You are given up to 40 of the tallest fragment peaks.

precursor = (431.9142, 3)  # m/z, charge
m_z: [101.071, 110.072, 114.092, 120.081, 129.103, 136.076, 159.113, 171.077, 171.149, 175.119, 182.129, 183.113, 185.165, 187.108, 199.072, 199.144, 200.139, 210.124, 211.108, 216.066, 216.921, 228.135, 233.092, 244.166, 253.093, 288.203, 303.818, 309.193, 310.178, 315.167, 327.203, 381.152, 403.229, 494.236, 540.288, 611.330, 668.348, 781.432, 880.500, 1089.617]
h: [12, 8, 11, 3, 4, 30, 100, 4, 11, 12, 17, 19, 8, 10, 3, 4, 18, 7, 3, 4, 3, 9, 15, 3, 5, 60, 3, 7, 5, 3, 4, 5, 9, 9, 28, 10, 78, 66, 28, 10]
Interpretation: SVQVVLGAHDLR
P(correct): 99%
Modifications: none | Molecular formula: C56H96N18O17 | Calculated monoisotopic mass: 1292.7201 Da | Precursor mass error: +0.5 ppm | Intensity explained: 76% | Bond coverage: 10 of 11 | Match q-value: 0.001 | Stretches of unproven order: S1-V2
Matched peaks: 175.119 = y1, 288.203 = y2, 403.229 = y3, 540.288 = y4, 611.330 = y5, 668.348 = y6, 781.432 = y7, 880.500 = y8, 187.108 = b2, 315.167 = b3, 1089.617 = y10-H2O, 159.113 = a2, 171.149 = internal-VV-CO, 199.144 = internal-VV, 200.139 = internal-VQ-CO, 228.135 = internal-VQ, 253.093 = internal-HD, 327.203 = internal-VQV, 381.152 = internal-GAHD, 101.071 = immonium Q, 110.072 = immonium H

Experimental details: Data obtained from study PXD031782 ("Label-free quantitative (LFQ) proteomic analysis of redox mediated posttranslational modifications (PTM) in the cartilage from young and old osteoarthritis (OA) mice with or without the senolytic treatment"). The biological source of the sample is Mus musculus. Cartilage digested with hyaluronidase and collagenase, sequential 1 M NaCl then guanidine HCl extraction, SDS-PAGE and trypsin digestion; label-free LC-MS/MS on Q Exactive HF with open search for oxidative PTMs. Experimental condition: strain: C57BL/6; material: knee joint cartilage; health: osteoarthritis (anterior cruciate ligament transection). The digestion used trypsin. The instrument used was Q Exactive HF.